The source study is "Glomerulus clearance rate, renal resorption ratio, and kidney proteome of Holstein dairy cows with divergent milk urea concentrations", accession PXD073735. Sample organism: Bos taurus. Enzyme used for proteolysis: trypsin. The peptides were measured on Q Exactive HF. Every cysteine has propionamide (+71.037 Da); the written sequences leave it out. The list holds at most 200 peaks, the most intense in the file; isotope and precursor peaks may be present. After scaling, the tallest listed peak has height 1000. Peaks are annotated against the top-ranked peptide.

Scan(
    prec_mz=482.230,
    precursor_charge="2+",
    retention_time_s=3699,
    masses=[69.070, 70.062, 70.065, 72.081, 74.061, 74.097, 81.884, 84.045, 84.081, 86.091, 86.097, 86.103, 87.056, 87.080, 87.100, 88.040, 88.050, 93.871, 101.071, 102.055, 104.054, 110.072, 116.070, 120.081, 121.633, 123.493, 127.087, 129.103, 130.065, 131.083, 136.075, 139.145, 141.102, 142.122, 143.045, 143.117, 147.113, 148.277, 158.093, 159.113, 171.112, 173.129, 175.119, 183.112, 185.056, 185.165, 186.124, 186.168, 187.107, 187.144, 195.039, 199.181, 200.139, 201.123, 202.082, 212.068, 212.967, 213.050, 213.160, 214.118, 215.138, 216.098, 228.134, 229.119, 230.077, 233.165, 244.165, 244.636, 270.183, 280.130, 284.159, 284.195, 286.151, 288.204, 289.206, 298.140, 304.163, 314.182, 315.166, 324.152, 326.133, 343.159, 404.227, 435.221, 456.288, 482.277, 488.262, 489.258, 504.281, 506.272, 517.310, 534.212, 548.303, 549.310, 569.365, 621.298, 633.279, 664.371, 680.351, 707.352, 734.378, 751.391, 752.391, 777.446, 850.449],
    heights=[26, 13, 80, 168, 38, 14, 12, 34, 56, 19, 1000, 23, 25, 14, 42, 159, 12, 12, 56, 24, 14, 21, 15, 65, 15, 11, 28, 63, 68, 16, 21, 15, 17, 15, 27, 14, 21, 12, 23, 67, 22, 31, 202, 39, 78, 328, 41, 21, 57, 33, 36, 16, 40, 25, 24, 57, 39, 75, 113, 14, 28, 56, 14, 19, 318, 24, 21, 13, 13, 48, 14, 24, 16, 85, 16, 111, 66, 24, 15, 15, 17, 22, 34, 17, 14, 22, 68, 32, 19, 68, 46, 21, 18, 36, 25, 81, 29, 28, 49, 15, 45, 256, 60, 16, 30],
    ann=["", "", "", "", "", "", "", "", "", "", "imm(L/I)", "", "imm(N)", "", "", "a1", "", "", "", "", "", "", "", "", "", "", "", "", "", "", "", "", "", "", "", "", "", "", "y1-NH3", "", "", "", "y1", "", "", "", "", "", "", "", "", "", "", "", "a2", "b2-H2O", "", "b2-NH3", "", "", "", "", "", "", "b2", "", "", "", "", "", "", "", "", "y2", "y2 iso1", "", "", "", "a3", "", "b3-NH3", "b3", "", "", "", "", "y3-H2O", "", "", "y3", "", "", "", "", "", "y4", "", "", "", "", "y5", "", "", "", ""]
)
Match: DNIDW[+31.9898]LR (good, 90%)
Mods: dioxidation on W5; Monoisotopic mass: 962.4458 Da; Matched intensity: 41%; Order not fixed by the main ion series: D1-N2